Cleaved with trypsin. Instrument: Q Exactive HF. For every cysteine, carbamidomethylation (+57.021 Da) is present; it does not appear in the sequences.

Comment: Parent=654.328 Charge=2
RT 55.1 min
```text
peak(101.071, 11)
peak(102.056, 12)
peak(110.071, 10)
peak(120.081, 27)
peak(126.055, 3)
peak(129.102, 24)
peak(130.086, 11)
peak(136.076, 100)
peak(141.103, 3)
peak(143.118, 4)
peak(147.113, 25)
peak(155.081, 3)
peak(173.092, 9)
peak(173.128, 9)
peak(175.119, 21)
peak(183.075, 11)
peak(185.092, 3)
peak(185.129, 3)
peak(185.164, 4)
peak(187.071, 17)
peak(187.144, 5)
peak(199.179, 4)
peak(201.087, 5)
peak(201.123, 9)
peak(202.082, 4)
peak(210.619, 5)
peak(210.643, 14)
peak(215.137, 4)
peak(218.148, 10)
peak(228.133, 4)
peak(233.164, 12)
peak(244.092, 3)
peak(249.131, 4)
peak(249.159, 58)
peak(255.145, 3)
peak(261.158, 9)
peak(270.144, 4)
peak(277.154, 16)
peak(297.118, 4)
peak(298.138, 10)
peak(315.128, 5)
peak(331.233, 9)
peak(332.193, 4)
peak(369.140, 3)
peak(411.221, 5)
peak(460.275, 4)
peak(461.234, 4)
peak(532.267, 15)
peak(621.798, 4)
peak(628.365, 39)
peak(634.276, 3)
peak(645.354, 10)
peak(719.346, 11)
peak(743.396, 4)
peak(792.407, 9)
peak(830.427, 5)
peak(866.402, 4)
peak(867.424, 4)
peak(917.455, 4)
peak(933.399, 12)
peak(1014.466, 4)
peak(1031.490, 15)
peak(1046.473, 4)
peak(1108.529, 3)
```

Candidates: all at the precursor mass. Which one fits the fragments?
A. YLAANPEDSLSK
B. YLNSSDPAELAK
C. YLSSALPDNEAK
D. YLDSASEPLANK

(B)
Looking at matched b and y ions, we get 3 for A, 10 for B, 5 for C and 5 for D.

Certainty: 99%
Peak labels:
102.056 → imm. E
129.102 → y1-H2O+
130.086 → y1-NH3+
136.076 → imm. Y
147.113 → y1+
173.092 → int. AE-CO
183.075 → int. AE-H2O
185.129 → int. LA
201.087 → int. AE
201.123 → y2-NH3+
202.082 → int. NS
218.148 → y2+
228.133 → int. LN
249.159 → a2+
277.154 → b2+
298.138 → int. PAE
331.233 → y3+
411.221 → int. PAEL
460.275 → y4+
628.365 → y6+
743.396 → y7+
830.427 → y8+
917.455 → y9+
1014.466 → y10-NH3+
1031.490 → y10+